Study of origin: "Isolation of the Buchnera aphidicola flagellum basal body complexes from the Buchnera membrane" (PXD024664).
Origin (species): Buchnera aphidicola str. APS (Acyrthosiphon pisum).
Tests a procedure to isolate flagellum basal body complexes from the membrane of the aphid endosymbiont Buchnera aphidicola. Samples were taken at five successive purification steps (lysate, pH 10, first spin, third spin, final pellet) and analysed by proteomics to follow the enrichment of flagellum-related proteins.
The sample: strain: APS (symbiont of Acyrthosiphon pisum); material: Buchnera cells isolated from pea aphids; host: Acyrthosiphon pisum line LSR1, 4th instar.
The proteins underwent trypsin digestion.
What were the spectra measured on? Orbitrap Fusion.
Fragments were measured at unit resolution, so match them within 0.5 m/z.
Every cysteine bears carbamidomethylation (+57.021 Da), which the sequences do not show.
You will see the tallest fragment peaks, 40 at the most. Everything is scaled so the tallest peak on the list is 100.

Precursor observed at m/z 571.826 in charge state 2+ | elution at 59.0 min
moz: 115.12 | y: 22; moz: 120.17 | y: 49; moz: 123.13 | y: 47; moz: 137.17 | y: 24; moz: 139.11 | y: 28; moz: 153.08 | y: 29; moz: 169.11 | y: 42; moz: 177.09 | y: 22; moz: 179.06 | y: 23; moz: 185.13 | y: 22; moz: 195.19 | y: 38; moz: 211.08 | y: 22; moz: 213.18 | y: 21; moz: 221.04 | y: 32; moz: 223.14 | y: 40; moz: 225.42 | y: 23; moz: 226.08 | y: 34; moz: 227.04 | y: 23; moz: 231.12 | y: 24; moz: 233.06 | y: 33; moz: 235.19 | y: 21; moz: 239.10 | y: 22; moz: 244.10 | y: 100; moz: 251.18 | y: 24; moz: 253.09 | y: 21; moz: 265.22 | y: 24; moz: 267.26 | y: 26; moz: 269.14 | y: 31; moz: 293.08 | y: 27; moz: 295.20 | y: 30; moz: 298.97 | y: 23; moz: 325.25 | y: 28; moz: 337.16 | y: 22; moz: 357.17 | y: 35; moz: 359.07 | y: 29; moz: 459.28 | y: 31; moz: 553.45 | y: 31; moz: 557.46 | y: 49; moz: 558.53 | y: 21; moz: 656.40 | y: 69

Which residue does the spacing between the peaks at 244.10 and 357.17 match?
Peak-to-peak difference 113.07; matches leucine or isoleucine (L/I), residue mass 113.08.

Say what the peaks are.
244.10 [y(2)] | 357.17 [y(3)] | 557.46 [y(5)] | 656.40 [y(6)] | 226.08 [y(2)-H2O] | 459.28 [y(8)(2+) or a(4)] | 120.17 [immonium F] | 558.53 [y(5) iso1]

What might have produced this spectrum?
[-17.0265]-QDFIVSLLPK
Confidence: 0.98

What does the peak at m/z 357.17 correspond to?
m/z 357.17 is assigned as y(3), that is, the last 3 residues (LPK), charge 1+.